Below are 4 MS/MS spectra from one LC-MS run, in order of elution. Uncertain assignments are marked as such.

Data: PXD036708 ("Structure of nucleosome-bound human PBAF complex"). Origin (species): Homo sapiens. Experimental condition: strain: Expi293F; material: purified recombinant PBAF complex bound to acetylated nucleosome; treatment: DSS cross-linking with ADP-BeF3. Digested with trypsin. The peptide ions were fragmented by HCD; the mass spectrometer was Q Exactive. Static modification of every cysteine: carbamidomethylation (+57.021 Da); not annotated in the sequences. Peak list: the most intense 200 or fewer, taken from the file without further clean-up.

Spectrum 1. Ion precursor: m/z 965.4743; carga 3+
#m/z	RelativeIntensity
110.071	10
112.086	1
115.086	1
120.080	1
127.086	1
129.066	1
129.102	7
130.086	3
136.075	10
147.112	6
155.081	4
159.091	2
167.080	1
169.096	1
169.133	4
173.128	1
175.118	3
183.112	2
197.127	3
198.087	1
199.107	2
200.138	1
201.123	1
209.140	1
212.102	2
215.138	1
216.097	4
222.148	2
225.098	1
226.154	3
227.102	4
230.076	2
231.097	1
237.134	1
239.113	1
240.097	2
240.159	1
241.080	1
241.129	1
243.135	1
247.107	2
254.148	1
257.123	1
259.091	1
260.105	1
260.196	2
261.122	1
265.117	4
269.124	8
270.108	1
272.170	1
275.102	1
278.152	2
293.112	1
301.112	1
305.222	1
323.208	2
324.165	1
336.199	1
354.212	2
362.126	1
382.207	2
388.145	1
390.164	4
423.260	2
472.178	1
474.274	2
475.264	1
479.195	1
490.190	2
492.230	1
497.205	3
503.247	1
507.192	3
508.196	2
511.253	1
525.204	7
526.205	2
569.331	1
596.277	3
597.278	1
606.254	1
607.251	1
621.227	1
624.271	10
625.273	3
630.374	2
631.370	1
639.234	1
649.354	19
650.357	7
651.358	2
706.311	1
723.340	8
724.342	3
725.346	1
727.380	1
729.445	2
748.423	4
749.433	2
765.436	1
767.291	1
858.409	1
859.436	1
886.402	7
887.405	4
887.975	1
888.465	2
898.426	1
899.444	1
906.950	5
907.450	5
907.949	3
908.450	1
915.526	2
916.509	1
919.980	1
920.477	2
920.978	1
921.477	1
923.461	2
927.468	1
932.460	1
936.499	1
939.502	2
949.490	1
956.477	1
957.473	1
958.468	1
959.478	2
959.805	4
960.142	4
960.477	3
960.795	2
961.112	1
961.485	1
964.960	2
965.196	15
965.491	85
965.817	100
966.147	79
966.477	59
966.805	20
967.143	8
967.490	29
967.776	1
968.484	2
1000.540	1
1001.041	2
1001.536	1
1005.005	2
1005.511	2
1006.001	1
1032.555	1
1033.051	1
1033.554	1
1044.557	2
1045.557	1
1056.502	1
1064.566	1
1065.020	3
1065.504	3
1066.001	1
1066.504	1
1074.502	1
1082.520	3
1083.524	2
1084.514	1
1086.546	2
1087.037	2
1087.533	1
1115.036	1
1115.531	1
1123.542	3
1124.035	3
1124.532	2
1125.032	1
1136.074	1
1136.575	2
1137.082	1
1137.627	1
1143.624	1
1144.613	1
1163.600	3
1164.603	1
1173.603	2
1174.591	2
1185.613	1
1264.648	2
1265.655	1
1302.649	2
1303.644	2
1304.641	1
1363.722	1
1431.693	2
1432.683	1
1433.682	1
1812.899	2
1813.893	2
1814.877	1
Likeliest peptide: N[Deamidated]NASHVVYPVPGNLEEEEWVRPVMK (0.50); alternatively NN[Deamidated]ASHVVYPVPGNLEEEEWVRPVMK (0.50)
Matched peaks for the first candidate: y1 +K 147.112, y2 +M 278.152, y4 +PV 474.274, y5 +R 630.374, y6 +V 729.445, y7 +W 915.526, y8 +E 1044.557, y9 +E 1173.603, y10 +E 1302.649, y11 +E 1431.693, y15 1812.899, y15^2+ 906.950, y16^2+ +V 956.477, y17^2+ +P 1005.005, y18^2+ +Y 1086.546, y19^2+ +V 1136.074, y20^2+ +V 1185.613, b2 +N[Deamidated]N 230.076, b3 +A 301.112, b4 +S 388.145, b5 +H 525.204, b6 +V 624.271, b7 +V 723.340, b8 +Y 886.402, b9^2+ +P 492.230, b10 +V 1082.520, y1-18 129.102, y1-17 130.086, y2-17 261.122, y15-17^2+ 898.426, b5-18 507.192, b6-18 606.254, b7-17 706.311, b10-17 1065.504, a5 497.205, a6 596.277, a8 858.409, parent-18^3+ 959.478, internal PG-28 127.086, internal PG 155.081, internal PV-28 169.133, internal PV 197.127, internal HV-28 209.140, internal LE-28 215.138, internal SH 225.098, internal EE-28 231.097, internal HV 237.134, internal EE-18 241.080, internal LE 243.135, internal VPG 254.148, internal EE 259.091, internal PGN 269.124, internal SHV 324.165, internal HVV 336.199, internal PGNL 382.207, internal PGNLE 511.253, imm. H 110.071, imm. R-17 112.086, imm. Y 136.075, imm. W 159.091, b5-18 isotope 508.196, b5 isotope 526.205, a6 isotope 597.278, b6 isotope 625.273, b7 isotope 724.342, b7 2nd isotope 725.346, b8 isotope 887.405, y15^2+ isotope 907.450, y15^2+ 2nd isotope 907.949, y15^2+ 3rd isotope 908.450, parent-18^3+ isotope 959.805, parent-18^3+ 2nd isotope 960.142, parent-18^3+ 3rd isotope 960.477, y17^2+ isotope 1005.511, y8 isotope 1045.557, b10-17 isotope 1066.504, b10 isotope 1083.524, y19^2+ isotope 1136.575, y19^2+ 2nd isotope 1137.082, y10 isotope 1303.644, y10 2nd isotope 1304.641, y15 isotope 1813.893

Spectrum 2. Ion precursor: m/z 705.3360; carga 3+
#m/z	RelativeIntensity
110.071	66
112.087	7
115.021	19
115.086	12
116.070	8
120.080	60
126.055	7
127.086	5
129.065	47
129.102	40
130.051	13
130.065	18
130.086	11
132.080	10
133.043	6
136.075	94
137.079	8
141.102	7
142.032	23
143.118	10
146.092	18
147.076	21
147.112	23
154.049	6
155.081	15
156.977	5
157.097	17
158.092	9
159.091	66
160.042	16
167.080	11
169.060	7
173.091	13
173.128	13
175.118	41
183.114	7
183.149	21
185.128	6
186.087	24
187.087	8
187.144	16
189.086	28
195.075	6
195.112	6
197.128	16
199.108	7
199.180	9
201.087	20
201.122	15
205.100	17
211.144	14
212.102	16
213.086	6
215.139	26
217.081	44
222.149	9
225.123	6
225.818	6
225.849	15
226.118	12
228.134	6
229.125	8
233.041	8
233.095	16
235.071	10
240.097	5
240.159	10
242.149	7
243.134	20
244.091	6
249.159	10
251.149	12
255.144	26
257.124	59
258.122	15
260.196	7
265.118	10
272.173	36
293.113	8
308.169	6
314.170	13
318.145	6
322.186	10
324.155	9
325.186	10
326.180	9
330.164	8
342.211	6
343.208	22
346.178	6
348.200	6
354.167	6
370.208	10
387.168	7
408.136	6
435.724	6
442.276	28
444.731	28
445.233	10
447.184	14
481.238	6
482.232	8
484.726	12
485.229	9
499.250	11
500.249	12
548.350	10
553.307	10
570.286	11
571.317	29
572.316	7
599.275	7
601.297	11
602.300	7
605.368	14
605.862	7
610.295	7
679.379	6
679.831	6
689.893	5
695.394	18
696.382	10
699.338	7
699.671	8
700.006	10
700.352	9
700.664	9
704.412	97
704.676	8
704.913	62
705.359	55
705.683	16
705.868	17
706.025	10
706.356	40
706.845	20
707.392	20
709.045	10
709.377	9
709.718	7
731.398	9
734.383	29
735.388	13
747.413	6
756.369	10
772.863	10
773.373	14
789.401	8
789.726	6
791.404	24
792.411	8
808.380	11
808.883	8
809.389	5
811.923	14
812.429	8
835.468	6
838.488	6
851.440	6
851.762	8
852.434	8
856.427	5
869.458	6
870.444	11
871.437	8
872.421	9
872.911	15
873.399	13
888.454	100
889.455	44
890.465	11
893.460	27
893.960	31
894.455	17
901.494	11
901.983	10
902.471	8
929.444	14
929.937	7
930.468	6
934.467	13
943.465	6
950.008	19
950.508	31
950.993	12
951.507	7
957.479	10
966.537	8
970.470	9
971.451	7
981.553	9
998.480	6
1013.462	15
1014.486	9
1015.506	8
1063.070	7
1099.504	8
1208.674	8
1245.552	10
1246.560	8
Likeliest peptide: AGQLEAWLEMN[Ammonia-loss]PGYEVAPR (0.70)
Matched peaks: y1 +R 175.118, y2 +P 272.173, y3 +A 343.208, y4 +V 442.276, y5 +E 571.317, y6 +Y 734.383, y7 +G 791.404, y8 +P 888.454, y8^2+ 444.731, y11 +EMN[Ammonia-loss] 1245.552, y13^2+ +WL 772.863, y14^2+ +A 808.380, y16^2+ +LE 929.444, b2 +AG 129.065, b3 +Q 257.124, b4 +L 370.208, b5 +E 499.250, b6 +A 570.286, b7 +W 756.369, y1-17 158.092, y2-17 255.144, y3-17 326.180, y5-18 553.307, y8-18 870.444, y8-18^2+ 435.724, y9-17^2+ 484.726, y18-17^2+ 1013.462, b3-17 240.097, b5-18 481.238, b8-18 851.440, a4 342.211, parent-18^3+ 699.338, internal LEA 314.170, internal PGY 318.145, internal EAW 387.168, internal PGYE 447.184, internal LEAW 500.249, imm. R-17 112.087, imm. Y 136.075, imm. W 159.091, imm. Y isotope 137.079, y8^2+ isotope 445.233, y9-17^2+ isotope 485.229, y5 isotope 572.316, parent-18^3+ isotope 699.671, parent-18^3+ 2nd isotope 700.006, y6 isotope 735.388, y7 isotope 792.411, y14^2+ isotope 808.883, y14^2+ 2nd isotope 809.389, y8 isotope 889.455, y8 2nd isotope 890.465, y11 isotope 1246.560

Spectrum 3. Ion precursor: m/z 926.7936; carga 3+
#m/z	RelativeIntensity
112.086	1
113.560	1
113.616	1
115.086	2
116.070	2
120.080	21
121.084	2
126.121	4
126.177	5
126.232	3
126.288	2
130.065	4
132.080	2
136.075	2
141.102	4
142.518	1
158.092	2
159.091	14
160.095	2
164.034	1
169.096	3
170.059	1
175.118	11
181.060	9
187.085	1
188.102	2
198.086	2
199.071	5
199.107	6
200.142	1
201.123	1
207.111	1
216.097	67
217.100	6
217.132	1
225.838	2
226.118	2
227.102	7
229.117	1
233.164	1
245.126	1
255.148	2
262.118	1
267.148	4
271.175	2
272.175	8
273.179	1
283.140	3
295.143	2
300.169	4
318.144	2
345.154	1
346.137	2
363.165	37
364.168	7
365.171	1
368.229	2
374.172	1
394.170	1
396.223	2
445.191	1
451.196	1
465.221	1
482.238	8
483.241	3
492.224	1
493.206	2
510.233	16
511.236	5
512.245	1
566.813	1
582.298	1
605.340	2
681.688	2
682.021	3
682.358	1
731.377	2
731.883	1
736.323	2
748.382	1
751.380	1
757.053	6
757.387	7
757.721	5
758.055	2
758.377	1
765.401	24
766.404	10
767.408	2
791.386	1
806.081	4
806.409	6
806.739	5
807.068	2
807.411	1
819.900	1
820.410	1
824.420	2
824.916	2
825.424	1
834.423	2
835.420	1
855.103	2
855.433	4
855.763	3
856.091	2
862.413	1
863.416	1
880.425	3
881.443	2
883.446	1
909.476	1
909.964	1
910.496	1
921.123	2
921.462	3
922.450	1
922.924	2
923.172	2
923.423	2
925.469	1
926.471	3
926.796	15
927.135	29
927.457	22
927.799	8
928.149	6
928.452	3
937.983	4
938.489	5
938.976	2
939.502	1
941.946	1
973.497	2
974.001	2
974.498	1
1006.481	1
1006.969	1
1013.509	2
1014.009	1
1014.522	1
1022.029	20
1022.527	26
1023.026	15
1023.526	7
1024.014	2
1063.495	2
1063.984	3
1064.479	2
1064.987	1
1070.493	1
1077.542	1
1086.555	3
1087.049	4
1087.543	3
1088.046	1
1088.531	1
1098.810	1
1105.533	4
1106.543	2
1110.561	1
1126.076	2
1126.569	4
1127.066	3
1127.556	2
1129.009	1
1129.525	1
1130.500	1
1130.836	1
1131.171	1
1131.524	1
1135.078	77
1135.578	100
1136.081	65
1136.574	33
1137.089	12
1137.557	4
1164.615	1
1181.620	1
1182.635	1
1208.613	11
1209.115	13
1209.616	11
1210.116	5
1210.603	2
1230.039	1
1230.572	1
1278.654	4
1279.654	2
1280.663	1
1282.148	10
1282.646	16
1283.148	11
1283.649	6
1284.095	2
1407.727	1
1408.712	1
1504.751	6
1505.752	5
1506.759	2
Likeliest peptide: SQFFPEPAGGLWSIRPQN[Deamidated]GWSFIR (0.99)
Matched peaks: y1 +R 175.118, y6 765.401, y7 +N[Deamidated] 880.425, y9 +PQ 1105.533, y12^2+ +SIR 731.377, y13^2+ +W 824.420, y15^2+ +GL 909.476, y16^2+ +G 937.983, y17^2+ +A 973.497, y18^2+ +P 1022.029, y19^2+ +E 1086.555, y20^2+ +P 1135.078, y21^2+ +F 1208.613, y22^2+ +F 1282.148, y22^3+ 855.103, b2 +SQ 216.097, b3 +F 363.165, b4 +F 510.233, b6 +PE 736.323, b11 1131.524, y1-17 158.092, y2-17 271.175, y6-17 748.382, y7-18 862.413, y7-17 863.416, y9-17 1088.531, y18-17^2+ 1013.509, y19-18^2+ 1077.542, y20-18^2+ 1126.076, y20-17^2+ 1126.569, b2-18 198.086, b2-17 199.071, b3-18 345.154, b3-17 346.137, b4-18 492.224, b4-17 493.206, a2 188.102, a4 482.238, parent-17^3+ 921.123, parent^3+ 926.796, internal PA-28 141.102, internal PA 169.096, internal PE-28 199.107, internal SI 201.123, internal FP-28 217.132, internal PQ 226.118, internal PE 227.102, internal FP 245.126, internal FF-28 267.148, internal LW-28 272.175, internal PAGG 283.140, internal FF 295.143, internal LW 300.169, internal FPE 374.172, internal PAGGL 396.223, internal PAGGLW 582.298, imm. R-17 112.086, imm. F 120.080, imm. W 159.091, imm. F isotope 121.084, imm. W isotope 160.095, b2 isotope 217.100, internal LW-28 isotope 273.179, b3 isotope 364.168, b3 2nd isotope 365.171, a4 isotope 483.241, b4 isotope 511.236, y12^2+ isotope 731.883, y6 isotope 766.404, y6 2nd isotope 767.408, y13^2+ isotope 824.916, y13^2+ 2nd isotope 825.424, y22^3+ isotope 855.433, y22^3+ 2nd isotope 855.763, y22^3+ 3rd isotope 856.091, parent-17^3+ isotope 921.462, parent^3+ isotope 927.135, y16^2+ isotope 938.489, y17^2+ isotope 974.001, y17^2+ 2nd isotope 974.498, y18-17^2+ isotope 1014.009, y18^2+ isotope 1022.527, y18^2+ 2nd isotope 1023.026, y18^2+ 3rd isotope 1023.526, y19^2+ isotope 1087.049, y19^2+ 2nd isotope 1087.543, y19^2+ 3rd isotope 1088.046, y9 isotope 1106.543, y20-17^2+ isotope 1127.066, y20^2+ isotope 1135.578, y20^2+ 2nd isotope 1136.081, y20^2+ 3rd isotope 1136.574, y21^2+ isotope 1209.115, y21^2+ 2nd isotope 1209.616, y21^2+ 3rd isotope 1210.116, y22^2+ isotope 1282.646, y22^2+ 2nd isotope 1283.148, y22^2+ 3rd isotope 1283.649

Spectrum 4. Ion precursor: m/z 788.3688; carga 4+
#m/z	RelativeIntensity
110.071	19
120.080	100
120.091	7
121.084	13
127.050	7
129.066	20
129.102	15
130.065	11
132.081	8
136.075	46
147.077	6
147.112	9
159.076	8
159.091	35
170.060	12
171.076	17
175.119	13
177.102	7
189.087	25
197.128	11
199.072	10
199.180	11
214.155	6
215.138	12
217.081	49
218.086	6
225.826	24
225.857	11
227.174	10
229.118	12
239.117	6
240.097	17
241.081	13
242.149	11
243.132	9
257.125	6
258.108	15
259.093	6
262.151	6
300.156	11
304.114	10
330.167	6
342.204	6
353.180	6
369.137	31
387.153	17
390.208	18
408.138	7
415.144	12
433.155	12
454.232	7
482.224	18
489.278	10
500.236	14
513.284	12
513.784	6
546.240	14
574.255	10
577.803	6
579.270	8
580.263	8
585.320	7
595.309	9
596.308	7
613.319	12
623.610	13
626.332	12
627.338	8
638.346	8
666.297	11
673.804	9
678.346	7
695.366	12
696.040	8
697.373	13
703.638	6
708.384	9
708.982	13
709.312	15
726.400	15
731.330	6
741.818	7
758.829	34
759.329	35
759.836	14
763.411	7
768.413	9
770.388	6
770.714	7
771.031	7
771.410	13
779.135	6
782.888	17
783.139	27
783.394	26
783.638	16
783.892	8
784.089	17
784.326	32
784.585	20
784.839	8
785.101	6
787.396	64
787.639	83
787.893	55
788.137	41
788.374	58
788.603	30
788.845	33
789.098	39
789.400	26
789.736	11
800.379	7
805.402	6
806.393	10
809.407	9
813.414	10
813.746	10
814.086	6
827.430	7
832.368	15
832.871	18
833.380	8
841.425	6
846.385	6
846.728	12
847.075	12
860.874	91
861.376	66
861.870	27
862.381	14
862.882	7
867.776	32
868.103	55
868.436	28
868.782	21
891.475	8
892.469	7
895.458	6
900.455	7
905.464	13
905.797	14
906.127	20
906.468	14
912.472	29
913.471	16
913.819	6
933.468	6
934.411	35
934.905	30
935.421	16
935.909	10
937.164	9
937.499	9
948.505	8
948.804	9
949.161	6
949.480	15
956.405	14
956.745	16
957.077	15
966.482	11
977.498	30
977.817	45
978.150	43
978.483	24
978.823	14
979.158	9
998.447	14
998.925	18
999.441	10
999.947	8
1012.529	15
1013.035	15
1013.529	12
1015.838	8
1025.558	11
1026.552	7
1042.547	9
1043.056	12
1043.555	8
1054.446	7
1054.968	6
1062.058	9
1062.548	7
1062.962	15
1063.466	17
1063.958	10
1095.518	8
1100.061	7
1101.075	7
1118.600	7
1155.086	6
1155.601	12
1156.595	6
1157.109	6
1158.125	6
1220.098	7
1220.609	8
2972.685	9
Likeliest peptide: EEQLLLDAIEQFGFGNWEDM[Oxidation]AAHVGASR picked at isotope +1 (0.98)
Matched peaks: y1 +R 175.119, y2 +S 262.151, y4 +GA 390.208, y5 +V 489.278, y6 +H 626.332, y7 +A 697.373, y8 +A 768.413, y11^2+ +EDM[Oxidation] 580.263, y14^2+ +GNW 758.829, y15^2+ +F 832.368, y16^2+ +G 860.874, y16^3+ 574.255, y17^2+ +F 934.411, y18^2+ +Q 998.447, y19^2+ +E 1062.962, y19^3+ 708.982, y23^3+ 846.385, b2 +EE 259.093, b3 +Q 387.153, b4 +L 500.236, b5 +L 613.319, b6 +L 726.400, b7 +D 841.425, b8 +A 912.472, b9 +I 1025.558, y11-64 1095.518, y19-17^2+ 1054.446, b2-18 241.081, b3-18 369.137, b4-18 482.224, b5-18 595.309, b6-18 708.384, a5 585.320, internal LDA 300.156, internal LLD 342.204, imm. H 110.071, imm. F 120.080, imm. W 159.091, imm. F isotope 121.084, b5-18 isotope 596.308, y6 isotope 627.338, y19^3+ isotope 709.312, y14^2+ isotope 759.329, y14^2+ 2nd isotope 759.836, y15^2+ isotope 832.871, y15^2+ 2nd isotope 833.380, y16^2+ isotope 861.376, y16^2+ 2nd isotope 861.870, b8 isotope 913.471, y17^2+ isotope 934.905, b9 isotope 1026.552, y19^2+ isotope 1063.466